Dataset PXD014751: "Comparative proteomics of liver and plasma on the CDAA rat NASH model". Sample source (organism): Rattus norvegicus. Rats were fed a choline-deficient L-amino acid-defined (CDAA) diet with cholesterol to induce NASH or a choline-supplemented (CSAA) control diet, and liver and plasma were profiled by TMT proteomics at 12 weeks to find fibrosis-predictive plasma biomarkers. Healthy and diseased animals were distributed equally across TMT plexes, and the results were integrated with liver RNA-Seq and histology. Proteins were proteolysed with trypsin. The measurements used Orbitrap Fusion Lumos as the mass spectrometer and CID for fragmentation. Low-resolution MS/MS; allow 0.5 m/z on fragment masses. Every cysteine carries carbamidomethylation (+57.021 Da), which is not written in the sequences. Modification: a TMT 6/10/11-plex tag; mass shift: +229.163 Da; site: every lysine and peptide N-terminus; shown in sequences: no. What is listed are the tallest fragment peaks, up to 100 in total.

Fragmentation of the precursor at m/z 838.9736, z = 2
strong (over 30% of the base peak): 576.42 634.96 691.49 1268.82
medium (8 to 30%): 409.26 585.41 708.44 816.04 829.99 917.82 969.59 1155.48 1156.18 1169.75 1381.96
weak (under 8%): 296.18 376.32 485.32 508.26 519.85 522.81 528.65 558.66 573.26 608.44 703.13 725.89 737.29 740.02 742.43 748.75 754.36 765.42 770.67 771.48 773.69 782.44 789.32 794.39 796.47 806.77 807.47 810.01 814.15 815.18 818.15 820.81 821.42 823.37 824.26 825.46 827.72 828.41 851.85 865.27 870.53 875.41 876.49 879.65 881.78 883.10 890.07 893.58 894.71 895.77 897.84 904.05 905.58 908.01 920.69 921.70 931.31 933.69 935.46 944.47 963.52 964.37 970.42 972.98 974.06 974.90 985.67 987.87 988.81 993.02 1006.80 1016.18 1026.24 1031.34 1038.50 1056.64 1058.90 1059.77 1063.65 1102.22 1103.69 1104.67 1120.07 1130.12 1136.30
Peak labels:
296.18: y2+
409.26: y3+
508.26: y4+
708.44: y6+
807.47: y7+
1063.65: y9+
742.43: b5+
870.53: b6+
969.59: b7+
1056.64: b8+
1169.75: b9+
1268.82: b10+
1381.96: b11+
829.99: p-H2O++
970.42: b7+ isotope
Peptide matches: {"GIDVQQVSLVINY": "99%"}
Elemental formula: C73[13C]4H126N17[15N]O23
Calculated mass: 1675.9348 Da
Explained intensity: 23%
Bond coverage: 8 of 12
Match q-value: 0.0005
Specificity: one end was not made by the enzyme